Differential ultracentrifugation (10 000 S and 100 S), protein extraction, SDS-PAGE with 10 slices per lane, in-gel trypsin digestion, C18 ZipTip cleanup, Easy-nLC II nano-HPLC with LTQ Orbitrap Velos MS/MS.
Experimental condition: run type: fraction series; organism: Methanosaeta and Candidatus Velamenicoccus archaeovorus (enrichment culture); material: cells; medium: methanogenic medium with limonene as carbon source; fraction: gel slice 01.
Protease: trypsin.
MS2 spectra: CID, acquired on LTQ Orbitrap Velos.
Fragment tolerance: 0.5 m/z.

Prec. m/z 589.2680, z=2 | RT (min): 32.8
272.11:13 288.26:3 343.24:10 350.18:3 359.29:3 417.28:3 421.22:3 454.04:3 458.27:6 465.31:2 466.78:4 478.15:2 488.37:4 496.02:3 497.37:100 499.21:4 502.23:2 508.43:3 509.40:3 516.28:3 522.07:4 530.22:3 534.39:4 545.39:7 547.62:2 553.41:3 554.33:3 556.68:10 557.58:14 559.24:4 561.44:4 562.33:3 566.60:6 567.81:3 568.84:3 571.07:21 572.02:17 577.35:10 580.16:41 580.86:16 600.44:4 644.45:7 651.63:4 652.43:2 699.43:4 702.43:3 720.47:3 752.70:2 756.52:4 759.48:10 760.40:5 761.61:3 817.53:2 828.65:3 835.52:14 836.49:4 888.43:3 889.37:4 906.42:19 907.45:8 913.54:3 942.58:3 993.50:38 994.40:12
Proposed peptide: AISM[Oxidation]DWDAPR [secure]
Modifications: oxidation on M4
Formula: C50H76N14O17S
Mass error: -1.6 ppm
Bonds covered: 5 of 9
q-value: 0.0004
Annotated peaks: y3 343.24, y4 458.27, y5 644.45, y6 759.48, y8 993.50, y8²⁺ 497.37, b5 534.39, b6 720.47, b7 835.52, b5-H2O 516.28, b6-H2O 702.43, b3 or y2 272.11, y7 or b8 906.42, precursor-H2O²⁺ 580.16, y6 M+1 760.40, b7 M+1 836.49, y8 M+1 994.40